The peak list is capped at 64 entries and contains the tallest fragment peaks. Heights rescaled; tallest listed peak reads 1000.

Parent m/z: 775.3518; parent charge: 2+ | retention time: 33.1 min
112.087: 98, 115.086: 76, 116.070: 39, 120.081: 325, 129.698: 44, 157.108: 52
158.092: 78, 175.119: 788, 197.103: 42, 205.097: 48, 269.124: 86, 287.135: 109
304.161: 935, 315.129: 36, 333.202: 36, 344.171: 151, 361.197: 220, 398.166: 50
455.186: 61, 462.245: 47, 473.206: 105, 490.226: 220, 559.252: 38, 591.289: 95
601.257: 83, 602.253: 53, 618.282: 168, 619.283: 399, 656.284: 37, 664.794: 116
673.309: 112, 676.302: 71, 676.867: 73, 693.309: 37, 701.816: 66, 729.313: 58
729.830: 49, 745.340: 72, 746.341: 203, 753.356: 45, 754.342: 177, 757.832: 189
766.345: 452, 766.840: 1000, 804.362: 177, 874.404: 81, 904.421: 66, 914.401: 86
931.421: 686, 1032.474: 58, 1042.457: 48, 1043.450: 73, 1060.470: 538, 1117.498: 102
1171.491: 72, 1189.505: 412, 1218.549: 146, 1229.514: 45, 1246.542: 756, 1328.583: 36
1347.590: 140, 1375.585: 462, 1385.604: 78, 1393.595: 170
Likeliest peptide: FGREEGQQQGEER
ID confidence: 99%
PTMs: none
Chemical formula: C62H96N22O25
Observed mass: 1548.689 Da
Specificity: one end was not made by the enzyme
Residues the ladder does not order: none
Peak labels: [(112.087, "imm(R-NH3)"), (120.081, "imm(F)"), (157.108, "y1-H2O"), (158.092, "y1-NH3"), (175.119, "y1"), (205.097, "b2"), (287.135, "y2-NH3"), (304.161, "y2"), (315.129, "int EGQ"), (333.202, "a3"), (344.171, "b3-NH3"), (361.197, "b3"), (490.226, "y4"), (559.252, "b10(2+)"), (591.289, "a5"), (601.257, "y5-NH3"), (602.253, "b5-NH3"), (618.282, "y5"), (619.283, "b5"), (664.794, "y11-NH3(2+)"), (673.309, "y11(2+)"), (676.302, "b6"), (693.309, "y12-NH3(2+)"), (701.816, "y12(2+)"), (729.313, "y6-NH3"), (746.341, "y6"), (766.345, "precursor-H2O(2+)"), (766.840, "precursor-NH3(2+)"), (804.362, "b7"), (874.404, "y7"), (914.401, "b8-H2O"), (931.421, "y8"), (1043.450, "b9-NH3"), (1060.470, "b9"), (1117.498, "b10"), (1171.491, "y10-H2O"), (1189.505, "y10"), (1218.549, "a11"), (1229.514, "b11-NH3"), (1246.542, "b11"), (1328.583, "y11-NH3"), (1347.590, "a12"), (1375.585, "b12"), (1385.604, "y12-NH3")]

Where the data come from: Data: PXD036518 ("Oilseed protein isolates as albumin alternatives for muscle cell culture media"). The study tests bulk oilseed protein isolates from rapeseed, cottonseed and soybean as cheap replacements for recombinant albumin in serum-free media for bovine muscle stem cells. The isolates were characterized by shotgun proteomics to relate their protein composition to their function in culture. The sample: organism: Glycine max; material: soybean protein isolate; extract: alkaline extraction, acid precipitation, soluble at pH 7.2, ultrafiltration 3 kDa. The enzyme used for digestion was trypsin. Peptides were fragmented with HCD and the spectra were recorded on Orbitrap Exploris 480.